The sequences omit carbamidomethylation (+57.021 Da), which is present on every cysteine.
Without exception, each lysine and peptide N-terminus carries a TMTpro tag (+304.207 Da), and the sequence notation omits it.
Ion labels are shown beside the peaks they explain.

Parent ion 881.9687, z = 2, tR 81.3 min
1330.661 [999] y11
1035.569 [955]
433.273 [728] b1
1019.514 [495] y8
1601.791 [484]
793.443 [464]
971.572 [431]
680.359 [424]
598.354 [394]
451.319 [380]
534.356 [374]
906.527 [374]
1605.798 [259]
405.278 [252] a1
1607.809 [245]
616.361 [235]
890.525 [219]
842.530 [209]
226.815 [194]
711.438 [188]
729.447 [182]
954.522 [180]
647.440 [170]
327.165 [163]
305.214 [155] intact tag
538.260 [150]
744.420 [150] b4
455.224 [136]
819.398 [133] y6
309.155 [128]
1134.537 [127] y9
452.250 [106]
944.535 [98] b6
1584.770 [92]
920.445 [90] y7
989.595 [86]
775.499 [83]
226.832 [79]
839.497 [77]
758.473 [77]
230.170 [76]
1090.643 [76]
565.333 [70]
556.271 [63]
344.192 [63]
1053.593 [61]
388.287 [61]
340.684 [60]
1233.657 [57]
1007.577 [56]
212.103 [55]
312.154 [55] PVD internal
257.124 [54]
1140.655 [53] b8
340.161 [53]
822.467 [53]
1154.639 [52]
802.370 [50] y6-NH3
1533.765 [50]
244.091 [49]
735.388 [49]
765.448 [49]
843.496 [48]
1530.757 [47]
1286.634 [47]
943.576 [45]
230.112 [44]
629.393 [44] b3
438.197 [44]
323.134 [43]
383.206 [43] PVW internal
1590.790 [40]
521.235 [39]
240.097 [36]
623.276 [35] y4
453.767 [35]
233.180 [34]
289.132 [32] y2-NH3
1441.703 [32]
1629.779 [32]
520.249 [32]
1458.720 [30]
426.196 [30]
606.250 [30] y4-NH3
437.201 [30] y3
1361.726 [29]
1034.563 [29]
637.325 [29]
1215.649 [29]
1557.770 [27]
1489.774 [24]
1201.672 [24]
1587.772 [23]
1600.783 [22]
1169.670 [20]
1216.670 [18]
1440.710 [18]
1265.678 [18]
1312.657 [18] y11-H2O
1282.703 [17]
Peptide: QPVDVTPVWMMR [almost certain, 99%]
Mods: only the fixed ones; Calculated monoisotopic mass: 1761.9231 Da; Explained intensity: 27%; Backbone bonds with an ion: 7 of 11; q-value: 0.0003; Neutral mass: 1761.923 Da; Stretches of unproven order: P2-V3, P7-V8, M10-R12
Another precursor seems to contribute: M(+15.99)LDILEPTQQTVDQLM(+15.99)K/3 at m/z 881.81, with y1 at 451.319 | b2 at 565.333 | y2 at 598.354 | b3 at 680.359 | y3 at 711.438 | b4 at 793.443 | y4 at 839.497 | b5 at 906.527 | y5 at 954.522 | b6 at 1035.569 | y6 at 1053.593 | y7 at 1154.639 | y8 at 1282.703 | b9 at 1361.726

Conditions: Enzymatic digestion was performed using trypsin. Which instrument? Orbitrap Fusion Lumos.